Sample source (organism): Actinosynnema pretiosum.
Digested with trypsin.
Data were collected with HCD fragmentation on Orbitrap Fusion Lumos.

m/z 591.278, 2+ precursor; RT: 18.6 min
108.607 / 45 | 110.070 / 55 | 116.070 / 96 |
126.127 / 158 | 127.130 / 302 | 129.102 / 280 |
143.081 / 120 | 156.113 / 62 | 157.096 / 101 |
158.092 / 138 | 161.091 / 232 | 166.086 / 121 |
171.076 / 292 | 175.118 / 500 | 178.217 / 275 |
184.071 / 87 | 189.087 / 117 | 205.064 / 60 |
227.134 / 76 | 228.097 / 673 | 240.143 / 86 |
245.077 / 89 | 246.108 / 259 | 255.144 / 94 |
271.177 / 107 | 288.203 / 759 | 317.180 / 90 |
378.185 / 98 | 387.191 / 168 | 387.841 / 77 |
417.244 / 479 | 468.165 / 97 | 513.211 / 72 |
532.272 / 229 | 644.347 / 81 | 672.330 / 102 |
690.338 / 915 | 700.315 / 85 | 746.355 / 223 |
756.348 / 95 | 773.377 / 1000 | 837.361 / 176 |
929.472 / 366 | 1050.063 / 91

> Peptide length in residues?
11 residues.

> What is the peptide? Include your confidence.
  TSGVM[Oxidation]GTDELR [firm]

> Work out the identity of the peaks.
773.377 y7-CH4SO+
690.338 y6+
288.203 y2+
228.097 b3-H2O+
175.118 y1+
417.244 y3+
929.472 y9-CH4SO+
171.076 b2-H2O+
129.102 GV-CO internal
246.108 b3+
161.091 a2+
532.272 y4+
158.092 y1-NH3+
189.087 b2+
271.177 y2-NH3+
672.330 y6-H2O+
157.096 GV internal
245.077 DE internal
205.064 M[Oxidation]G internal